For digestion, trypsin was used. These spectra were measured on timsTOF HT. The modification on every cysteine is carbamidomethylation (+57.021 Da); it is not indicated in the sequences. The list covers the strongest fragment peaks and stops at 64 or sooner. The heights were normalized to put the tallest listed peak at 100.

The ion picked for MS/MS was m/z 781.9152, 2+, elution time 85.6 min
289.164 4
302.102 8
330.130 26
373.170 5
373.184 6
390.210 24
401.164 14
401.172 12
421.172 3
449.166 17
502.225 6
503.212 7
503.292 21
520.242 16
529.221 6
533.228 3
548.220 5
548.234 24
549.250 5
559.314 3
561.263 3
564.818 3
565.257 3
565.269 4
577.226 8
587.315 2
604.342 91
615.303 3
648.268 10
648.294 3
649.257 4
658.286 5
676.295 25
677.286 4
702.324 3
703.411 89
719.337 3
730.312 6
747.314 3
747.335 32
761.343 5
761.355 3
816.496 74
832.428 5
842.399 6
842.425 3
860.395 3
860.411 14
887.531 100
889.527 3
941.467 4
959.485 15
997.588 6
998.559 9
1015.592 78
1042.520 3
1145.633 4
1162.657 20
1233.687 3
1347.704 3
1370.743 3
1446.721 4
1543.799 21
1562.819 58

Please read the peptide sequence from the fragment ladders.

Precursor at m/z 781.9152 and 2+, hence neutral mass 1561.816 Da.

y ions: C-terminus first, starting mass water plus a proton (19.018):
y2 289.164: +270.146 = possibly N + R (order not shown)
y3 390.210: +101.046 = T
y4 503.292: +113.082 = L/I
y5 604.342: +101.050 = T
y6 703.411: +99.069 = V
y7 816.496: +113.085 = L/I
y8 887.531: +71.035 = A
y9 1015.592: +128.061 = Q
y10 1162.657: +147.065 = F
y11 1233.687: +71.030 = A
From the last y ion up to MH+: 329.14 = a gap of unknown composition

b ions read from the N-terminal end; the starting point is a proton (1.007):
b ion 330.130: +329.123 = a gap of unknown composition
b ion 401.164: +71.034 = A
b ion 548.234: +147.070 = F
b ion 676.295: +128.061 = Q
b ion 747.335: +71.040 = A
b ion 860.411: +113.076 = L/I
b ion 959.485: +99.074 = V

What the steps support is {329.123}AFQALVTLT{270.146}; they leave the rest open. Mass does not tell L from I, so L stands for either.

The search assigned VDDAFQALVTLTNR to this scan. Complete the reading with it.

- VDD: calculated 329.122, observed 329.123
- NR: calculated 270.144, observed 270.146
Peptide mass: 1561.810 Da (calculated).

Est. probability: 0.99
Matched peaks:
y8 887.531
y5 604.342
y6 703.411
y9 1015.592
y7 816.496
p 1562.819
b7 747.335
b3 330.130
b6 676.295
y3 390.210
b5 548.234
y4 503.292
y10 1162.657
internal DDAF 449.166
a5 520.242
b9 959.485
b8 860.411
b4 401.164
y9-NH3 998.559
internal DDA 302.102
b7-NH3 730.312
b8-H2O 842.399
y3-NH3 373.184
y9-H2O 997.588
b6-H2O 658.286
a4 373.170
y10-NH3 1145.633
y2 289.164
y13-NH3 1446.721
b9-H2O 941.467
a7 719.337
b10-H2O 1042.520
y11 1233.687
y5-NH3 587.315